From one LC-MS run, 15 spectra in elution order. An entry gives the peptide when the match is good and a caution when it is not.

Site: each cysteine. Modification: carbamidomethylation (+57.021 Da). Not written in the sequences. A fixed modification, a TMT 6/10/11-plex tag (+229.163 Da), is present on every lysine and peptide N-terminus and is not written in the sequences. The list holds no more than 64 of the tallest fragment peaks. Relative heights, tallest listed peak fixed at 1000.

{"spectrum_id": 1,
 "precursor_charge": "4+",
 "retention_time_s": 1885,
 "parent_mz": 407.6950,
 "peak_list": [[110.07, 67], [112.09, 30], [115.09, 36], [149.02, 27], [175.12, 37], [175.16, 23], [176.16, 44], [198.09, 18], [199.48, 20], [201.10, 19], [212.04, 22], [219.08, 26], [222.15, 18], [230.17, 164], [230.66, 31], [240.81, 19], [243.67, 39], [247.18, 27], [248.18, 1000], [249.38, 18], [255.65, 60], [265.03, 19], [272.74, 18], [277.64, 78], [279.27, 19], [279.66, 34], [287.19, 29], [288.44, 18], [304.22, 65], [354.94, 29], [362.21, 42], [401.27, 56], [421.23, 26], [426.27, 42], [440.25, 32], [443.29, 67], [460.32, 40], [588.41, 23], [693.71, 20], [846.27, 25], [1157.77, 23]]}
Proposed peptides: not identified

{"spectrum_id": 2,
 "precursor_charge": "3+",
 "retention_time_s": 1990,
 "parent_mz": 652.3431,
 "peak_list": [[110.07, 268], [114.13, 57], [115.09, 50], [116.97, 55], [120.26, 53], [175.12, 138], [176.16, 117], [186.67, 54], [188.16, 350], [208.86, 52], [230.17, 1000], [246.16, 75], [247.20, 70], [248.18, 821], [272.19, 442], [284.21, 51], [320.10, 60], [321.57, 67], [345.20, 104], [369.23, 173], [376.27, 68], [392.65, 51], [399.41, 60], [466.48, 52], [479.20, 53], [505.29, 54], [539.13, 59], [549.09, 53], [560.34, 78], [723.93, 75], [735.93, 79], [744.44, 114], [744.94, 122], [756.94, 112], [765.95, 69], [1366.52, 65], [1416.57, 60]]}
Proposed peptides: no confident match

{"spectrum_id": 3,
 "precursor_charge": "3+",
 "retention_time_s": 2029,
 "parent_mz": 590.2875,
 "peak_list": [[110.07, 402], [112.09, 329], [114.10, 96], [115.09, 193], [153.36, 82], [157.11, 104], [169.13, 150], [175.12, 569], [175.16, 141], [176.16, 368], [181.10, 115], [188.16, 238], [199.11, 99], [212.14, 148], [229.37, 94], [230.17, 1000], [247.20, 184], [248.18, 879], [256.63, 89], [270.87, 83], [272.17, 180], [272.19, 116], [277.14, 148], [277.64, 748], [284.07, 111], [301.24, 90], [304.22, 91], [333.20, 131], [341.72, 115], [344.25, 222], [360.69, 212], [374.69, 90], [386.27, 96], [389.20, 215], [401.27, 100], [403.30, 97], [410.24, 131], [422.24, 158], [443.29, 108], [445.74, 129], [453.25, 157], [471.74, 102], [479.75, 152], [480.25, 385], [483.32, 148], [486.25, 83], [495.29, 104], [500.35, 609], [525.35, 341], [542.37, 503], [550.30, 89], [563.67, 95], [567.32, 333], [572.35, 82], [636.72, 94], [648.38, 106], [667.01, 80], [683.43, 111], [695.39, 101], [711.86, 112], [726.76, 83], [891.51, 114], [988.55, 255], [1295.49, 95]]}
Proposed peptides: no peptide assigned

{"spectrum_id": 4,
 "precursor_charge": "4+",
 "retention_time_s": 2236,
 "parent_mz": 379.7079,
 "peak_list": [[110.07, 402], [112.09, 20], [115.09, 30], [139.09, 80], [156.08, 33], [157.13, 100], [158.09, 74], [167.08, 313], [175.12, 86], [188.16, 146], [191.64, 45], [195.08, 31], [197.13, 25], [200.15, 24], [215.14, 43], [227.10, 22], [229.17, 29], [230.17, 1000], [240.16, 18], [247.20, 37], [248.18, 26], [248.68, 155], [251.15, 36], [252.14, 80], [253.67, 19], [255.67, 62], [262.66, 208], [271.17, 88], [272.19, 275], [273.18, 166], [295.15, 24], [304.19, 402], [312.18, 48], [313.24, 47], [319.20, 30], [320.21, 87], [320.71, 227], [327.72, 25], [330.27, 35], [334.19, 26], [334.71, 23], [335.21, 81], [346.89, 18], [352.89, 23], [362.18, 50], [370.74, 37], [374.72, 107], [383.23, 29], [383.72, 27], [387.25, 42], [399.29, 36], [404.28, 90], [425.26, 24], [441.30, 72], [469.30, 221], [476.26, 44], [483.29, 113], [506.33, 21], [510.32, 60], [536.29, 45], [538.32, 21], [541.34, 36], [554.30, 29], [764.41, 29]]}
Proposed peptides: no peptide assigned

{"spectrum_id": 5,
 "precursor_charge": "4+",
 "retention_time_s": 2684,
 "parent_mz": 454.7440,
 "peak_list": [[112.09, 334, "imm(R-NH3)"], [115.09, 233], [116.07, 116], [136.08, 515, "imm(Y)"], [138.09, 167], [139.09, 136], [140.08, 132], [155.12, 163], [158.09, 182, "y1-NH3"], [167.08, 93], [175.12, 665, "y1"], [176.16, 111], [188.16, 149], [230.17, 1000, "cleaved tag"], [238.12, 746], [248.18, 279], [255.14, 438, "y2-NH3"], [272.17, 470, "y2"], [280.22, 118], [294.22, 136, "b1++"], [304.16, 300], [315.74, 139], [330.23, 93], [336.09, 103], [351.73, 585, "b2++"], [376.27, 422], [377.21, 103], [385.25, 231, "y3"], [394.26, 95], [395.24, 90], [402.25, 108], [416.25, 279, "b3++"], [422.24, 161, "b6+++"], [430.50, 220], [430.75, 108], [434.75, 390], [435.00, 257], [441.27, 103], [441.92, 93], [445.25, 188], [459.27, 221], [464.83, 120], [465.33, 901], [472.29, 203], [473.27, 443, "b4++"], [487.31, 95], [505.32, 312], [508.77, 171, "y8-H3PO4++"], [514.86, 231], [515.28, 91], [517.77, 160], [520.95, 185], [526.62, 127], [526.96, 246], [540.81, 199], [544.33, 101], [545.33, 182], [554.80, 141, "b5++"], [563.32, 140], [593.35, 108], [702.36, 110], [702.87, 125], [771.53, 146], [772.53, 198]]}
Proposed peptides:
  KDENYRS[Phospho]LPR	80%
  KDENY[Phospho]RSLPR	15%
The fragments leave the site open.

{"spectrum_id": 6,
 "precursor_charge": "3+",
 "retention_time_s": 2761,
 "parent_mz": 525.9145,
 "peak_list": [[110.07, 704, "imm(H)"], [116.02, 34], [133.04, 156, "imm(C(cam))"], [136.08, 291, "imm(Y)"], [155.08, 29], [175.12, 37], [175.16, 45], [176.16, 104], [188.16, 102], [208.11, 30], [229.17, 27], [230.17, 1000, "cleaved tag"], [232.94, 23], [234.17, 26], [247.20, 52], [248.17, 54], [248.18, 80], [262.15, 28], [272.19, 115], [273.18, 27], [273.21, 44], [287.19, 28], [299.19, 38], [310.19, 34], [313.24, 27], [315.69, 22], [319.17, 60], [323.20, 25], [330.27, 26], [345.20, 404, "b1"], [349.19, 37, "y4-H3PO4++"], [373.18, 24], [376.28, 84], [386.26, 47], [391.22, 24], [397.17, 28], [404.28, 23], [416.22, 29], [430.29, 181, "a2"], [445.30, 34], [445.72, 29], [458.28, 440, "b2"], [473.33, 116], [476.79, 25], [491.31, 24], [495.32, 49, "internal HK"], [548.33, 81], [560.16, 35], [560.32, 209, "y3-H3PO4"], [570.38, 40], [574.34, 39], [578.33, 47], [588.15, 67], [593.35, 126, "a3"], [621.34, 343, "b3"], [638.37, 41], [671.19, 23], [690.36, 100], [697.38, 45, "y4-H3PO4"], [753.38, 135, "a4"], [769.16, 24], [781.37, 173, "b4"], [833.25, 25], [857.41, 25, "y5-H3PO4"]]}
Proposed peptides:
  DLYCHKS[Phospho]D	70%
  none of these	30%

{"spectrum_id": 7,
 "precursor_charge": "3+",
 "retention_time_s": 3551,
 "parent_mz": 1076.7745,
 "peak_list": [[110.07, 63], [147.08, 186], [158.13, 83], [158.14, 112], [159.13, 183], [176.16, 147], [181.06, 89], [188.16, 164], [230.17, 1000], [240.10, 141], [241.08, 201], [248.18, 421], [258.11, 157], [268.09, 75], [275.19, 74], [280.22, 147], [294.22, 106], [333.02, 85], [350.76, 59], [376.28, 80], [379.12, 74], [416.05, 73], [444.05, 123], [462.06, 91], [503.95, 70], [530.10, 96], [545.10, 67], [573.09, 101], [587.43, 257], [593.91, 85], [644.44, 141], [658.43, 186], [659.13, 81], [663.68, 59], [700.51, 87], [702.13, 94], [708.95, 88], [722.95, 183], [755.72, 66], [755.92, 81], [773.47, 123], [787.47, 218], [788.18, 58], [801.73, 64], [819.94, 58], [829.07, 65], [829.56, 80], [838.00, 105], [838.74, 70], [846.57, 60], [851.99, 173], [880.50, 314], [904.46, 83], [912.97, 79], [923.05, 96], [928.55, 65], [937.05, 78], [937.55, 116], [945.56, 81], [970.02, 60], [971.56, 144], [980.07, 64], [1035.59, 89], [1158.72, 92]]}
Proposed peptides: not identified

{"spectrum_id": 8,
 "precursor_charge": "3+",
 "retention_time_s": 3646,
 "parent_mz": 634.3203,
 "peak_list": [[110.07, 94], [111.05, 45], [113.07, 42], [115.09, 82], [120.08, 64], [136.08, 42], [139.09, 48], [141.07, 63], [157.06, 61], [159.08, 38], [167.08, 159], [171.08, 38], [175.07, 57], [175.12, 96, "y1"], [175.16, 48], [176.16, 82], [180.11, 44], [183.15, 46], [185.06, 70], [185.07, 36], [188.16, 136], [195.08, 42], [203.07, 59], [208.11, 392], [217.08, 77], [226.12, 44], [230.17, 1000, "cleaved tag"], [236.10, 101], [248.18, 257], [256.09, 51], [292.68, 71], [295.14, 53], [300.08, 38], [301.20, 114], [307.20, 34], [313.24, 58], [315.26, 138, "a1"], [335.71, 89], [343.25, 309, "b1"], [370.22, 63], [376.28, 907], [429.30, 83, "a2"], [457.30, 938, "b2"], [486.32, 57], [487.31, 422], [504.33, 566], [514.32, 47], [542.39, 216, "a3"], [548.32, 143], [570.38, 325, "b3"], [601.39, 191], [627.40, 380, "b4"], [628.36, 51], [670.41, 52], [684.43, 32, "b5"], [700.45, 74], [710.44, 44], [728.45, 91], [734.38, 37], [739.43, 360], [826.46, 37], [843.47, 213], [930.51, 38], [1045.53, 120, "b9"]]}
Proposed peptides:
  LNLGGGGCSEPRSPDR	55%
  none of these	45%

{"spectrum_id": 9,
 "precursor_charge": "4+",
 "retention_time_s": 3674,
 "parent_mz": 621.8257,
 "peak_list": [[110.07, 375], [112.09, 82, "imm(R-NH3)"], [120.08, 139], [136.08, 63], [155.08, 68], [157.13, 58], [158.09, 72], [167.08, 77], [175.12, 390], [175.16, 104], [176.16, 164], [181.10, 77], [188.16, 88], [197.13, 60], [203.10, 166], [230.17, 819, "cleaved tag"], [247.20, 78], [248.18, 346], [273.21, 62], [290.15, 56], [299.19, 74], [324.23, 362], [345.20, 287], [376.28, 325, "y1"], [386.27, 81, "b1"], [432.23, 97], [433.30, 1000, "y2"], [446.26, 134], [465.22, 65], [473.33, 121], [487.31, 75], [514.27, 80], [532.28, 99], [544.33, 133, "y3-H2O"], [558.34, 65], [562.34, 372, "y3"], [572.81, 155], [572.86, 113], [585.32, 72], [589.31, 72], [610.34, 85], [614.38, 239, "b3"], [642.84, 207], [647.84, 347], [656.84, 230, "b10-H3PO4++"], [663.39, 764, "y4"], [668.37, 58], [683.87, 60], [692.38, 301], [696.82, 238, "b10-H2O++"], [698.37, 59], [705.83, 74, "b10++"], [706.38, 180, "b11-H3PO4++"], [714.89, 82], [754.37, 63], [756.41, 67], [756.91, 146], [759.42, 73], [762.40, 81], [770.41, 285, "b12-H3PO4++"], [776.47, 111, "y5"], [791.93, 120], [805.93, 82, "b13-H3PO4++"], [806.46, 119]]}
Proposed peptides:
  RLDSRAEEGS[Phospho]VQAITEGK	70%
  RLDS[Phospho]RAEEGSVQAITEGK	25%
The fragments leave the site open.

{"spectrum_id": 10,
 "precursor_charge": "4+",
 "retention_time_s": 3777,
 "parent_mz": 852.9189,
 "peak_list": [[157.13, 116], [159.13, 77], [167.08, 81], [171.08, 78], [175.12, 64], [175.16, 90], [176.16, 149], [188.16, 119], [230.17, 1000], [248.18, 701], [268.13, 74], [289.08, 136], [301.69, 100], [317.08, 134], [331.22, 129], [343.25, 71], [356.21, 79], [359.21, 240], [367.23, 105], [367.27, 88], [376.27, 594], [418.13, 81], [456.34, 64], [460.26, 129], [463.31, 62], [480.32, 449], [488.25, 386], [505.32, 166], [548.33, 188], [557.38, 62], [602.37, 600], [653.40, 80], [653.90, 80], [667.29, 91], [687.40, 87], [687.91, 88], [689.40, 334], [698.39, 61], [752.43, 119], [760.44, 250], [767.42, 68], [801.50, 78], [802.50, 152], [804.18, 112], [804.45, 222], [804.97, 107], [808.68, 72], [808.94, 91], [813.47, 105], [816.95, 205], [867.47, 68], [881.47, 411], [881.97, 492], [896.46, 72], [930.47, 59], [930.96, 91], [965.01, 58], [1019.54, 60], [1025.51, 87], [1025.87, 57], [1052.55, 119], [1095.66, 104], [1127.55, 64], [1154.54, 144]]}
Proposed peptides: no confident match

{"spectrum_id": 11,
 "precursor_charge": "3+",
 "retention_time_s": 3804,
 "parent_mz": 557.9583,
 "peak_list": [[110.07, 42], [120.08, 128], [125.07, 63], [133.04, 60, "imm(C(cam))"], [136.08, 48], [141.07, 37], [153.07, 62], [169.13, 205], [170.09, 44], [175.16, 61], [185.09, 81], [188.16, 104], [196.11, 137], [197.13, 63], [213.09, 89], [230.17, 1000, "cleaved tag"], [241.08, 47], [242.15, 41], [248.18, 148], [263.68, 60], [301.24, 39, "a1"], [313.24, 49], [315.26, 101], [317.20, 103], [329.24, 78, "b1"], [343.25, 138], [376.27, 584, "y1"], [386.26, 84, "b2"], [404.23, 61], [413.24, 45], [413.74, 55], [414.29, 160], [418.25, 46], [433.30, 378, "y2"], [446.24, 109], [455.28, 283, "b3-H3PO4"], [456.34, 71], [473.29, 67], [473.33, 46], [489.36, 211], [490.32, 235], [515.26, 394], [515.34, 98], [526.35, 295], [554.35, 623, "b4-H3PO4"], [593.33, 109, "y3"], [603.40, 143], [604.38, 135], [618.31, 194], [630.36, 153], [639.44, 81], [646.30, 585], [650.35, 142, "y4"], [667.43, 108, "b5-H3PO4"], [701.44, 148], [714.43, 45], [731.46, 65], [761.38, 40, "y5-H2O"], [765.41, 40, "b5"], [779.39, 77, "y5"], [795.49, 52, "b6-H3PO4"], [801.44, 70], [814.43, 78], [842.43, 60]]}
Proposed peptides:
  VGS[Phospho]VLQEGCGK	99%

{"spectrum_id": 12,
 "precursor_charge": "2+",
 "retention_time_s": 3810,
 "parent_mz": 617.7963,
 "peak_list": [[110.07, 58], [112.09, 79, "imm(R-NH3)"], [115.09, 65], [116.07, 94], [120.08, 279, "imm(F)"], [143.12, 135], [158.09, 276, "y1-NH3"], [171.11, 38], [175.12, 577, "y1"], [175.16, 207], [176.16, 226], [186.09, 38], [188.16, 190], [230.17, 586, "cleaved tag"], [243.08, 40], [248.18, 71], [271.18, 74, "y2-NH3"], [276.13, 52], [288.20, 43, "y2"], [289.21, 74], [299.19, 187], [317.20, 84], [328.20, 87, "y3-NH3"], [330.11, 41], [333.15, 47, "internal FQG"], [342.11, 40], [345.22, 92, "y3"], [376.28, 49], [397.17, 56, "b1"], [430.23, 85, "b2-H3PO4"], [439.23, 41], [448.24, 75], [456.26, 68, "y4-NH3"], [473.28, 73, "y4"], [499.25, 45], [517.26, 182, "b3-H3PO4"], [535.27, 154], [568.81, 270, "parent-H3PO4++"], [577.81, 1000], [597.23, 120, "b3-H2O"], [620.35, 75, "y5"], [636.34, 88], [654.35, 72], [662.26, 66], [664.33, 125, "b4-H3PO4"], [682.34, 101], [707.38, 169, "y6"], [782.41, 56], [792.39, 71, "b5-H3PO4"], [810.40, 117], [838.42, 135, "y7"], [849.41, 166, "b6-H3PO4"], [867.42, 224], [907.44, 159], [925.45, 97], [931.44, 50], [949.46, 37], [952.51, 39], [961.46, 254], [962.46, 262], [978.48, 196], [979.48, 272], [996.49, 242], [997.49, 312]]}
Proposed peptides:
  S[Phospho]MSFQGIR	99%

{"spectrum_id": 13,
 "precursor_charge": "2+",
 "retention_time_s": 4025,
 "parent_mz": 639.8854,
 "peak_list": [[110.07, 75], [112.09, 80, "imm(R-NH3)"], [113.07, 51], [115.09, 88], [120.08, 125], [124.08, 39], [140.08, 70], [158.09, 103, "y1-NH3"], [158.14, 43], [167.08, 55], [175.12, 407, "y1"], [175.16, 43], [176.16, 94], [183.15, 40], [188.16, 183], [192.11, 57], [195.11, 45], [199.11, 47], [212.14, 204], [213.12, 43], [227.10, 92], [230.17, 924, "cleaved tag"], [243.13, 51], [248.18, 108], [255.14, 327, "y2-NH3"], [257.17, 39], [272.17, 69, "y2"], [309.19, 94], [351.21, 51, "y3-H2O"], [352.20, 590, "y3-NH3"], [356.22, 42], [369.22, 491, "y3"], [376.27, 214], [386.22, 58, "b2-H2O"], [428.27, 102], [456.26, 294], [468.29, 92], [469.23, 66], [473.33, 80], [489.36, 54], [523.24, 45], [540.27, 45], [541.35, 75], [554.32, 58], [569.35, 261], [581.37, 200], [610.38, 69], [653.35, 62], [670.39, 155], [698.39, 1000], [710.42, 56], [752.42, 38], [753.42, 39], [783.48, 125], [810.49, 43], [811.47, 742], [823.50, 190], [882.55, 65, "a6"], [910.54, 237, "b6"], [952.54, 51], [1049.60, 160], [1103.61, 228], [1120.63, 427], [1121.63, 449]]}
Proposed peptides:
  SSRPPRPPR	40%
  none of these	60%

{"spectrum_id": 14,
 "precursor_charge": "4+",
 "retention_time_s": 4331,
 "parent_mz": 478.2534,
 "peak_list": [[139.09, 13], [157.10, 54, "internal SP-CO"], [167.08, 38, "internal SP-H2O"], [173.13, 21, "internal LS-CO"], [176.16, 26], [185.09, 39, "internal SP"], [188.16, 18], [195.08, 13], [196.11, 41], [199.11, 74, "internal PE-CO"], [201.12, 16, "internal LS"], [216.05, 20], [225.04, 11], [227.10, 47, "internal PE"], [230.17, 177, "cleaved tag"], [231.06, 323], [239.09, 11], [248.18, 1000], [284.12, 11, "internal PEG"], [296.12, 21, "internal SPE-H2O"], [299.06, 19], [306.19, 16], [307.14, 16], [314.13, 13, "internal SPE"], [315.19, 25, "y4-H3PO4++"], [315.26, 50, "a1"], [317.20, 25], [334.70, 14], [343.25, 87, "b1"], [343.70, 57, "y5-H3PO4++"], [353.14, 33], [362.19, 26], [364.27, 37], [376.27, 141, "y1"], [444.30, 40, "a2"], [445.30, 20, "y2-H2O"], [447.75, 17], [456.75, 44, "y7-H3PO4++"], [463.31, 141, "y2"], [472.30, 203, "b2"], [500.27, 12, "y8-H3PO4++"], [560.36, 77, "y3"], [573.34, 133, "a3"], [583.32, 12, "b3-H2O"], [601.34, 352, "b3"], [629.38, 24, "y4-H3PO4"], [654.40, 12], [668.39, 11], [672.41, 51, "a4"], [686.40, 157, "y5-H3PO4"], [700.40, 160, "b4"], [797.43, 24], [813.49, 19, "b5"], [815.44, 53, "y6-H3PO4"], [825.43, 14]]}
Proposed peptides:
  IEEVLSPEGS[Phospho]PSK	99%

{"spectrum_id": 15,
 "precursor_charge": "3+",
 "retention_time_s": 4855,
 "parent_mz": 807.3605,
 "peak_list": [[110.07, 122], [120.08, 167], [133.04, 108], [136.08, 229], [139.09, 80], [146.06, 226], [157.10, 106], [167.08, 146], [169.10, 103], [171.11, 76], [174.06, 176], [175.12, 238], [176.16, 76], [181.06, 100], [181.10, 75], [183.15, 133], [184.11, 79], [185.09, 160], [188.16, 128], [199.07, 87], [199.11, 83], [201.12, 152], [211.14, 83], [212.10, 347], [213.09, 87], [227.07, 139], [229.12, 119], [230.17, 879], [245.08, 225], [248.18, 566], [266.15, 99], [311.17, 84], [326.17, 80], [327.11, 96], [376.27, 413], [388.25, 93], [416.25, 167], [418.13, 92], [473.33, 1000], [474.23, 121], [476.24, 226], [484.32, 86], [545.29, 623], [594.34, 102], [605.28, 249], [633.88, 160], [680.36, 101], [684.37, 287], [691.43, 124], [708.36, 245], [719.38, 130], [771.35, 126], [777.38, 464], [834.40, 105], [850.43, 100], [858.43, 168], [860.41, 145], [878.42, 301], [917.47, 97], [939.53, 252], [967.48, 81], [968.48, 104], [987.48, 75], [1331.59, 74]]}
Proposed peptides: no peptide assigned

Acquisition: Organism(s): Homo sapiens. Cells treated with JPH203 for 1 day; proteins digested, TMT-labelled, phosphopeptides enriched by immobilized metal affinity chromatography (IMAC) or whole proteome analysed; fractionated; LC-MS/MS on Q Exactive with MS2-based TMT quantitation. Sample conditions: strain: KKU-213; material: biliary tract cancer cells; extract: IMAC phosphopeptide enrichment. Proteins were digested with trypsin. Mass spectrometer used: Q Exactive.